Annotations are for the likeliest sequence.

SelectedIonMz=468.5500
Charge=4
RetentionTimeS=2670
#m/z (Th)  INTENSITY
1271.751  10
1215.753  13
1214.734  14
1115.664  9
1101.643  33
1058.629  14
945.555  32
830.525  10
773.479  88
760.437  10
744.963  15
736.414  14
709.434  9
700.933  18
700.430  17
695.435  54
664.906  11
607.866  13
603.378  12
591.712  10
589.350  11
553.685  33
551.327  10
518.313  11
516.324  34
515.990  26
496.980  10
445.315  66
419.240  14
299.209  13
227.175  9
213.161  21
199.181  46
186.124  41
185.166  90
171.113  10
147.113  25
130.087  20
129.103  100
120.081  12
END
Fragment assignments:
y1 +K 147.113
y4 +LGK 445.315
y12²⁺ 695.435
y13²⁺ +V 744.963
y13³⁺ 496.980
y14²⁺ +G 773.479
y14³⁺ 515.990
y15³⁺ +I 553.685
b2 +VL 213.161
y1-H2O 129.103
y1-NH3 130.087
a2 185.166
IG internal 171.113
GK internal 186.124
LI-CO internal 199.181
LI internal 227.175
GKL internal 299.209
RVY internal 419.240
y14³⁺ M+1 516.324
Putative peptide: VLIGVGKLLRVYDLGKK
Assignment confidence: fairly high, 90%
Elemental formula: C88H155N23O21
Theoretical neutral mass: 1870.1768 Da
Error: -3.1 ppm
Intensity explained: 71%
Cleavages seen: 6 of 16
From protein: Splicing factor 3B subunit 3 (SF3B3, Q15393)
Protein positions: 959-975
Protein's organism: Homo sapiens
Precursor neutral mass: 1870.171 Da

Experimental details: Source species: Homo sapiens. Digestion: trypsin. MS/MS fragmentation: HCD.